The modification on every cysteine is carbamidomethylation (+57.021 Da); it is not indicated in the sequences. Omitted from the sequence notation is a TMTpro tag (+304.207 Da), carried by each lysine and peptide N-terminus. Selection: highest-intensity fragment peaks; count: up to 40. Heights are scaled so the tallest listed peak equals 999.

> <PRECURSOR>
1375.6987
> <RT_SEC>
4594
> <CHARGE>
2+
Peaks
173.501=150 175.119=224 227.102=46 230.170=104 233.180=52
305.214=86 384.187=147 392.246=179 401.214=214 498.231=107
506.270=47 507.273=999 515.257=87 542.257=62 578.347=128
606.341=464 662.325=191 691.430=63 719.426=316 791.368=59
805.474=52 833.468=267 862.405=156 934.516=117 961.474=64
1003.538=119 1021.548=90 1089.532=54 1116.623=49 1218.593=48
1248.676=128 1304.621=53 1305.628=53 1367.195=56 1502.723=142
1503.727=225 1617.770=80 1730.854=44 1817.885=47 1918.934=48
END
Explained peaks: y1 +R at 175.12; y3 +PE at 401.21; y4 +N at 515.26; y5 +F at 662.33; y6 +E at 791.37; y7 +A at 862.41; y8 +V at 961.47; y9 +Q at 1089.53; y11 +SQ at 1304.62; y13 +PT at 1502.72; b1 +S at 392.25; b2 +D at 507.27; b3 +V at 606.34; b4 +L at 719.43; b5 +N at 833.47; b6 +T at 934.52; b7 +S at 1021.55; b9 +LN at 1248.68; y3-NH3 at 384.19; y4-NH3 at 498.23; b7-H2O at 1003.54; b8-H2O at 1116.62; a3 at 578.35; a4 at 691.43; a5 at 805.47; parent-NH3^2 at 1367.20; internal PE at 227.10; internal PTSQQ at 542.26; whole tag at 305.21; y11 M+1 at 1305.63; y13 M+1 at 1503.73
Peptide matches:
1) SDVLNTSLNPTSQQVAEFNPER, probability 0.99
Modified residues: only the fixed ones
Formula: C111[13C]7H189N31[15N]2O42
Bond coverage: 17 of 21
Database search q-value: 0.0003
Protein match: Receptor-type tyrosine-protein phosphatase zeta (Ptprz1, Q62656)
Protein's organism: Rattus norvegicus
Neutral mass: 2749.383 Da

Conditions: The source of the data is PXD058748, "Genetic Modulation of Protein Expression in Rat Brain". The sample analysed here came from Rattus norvegicus. Digestion enzyme: trypsin. MS/MS on Orbitrap Fusion, fragmentation by HCD.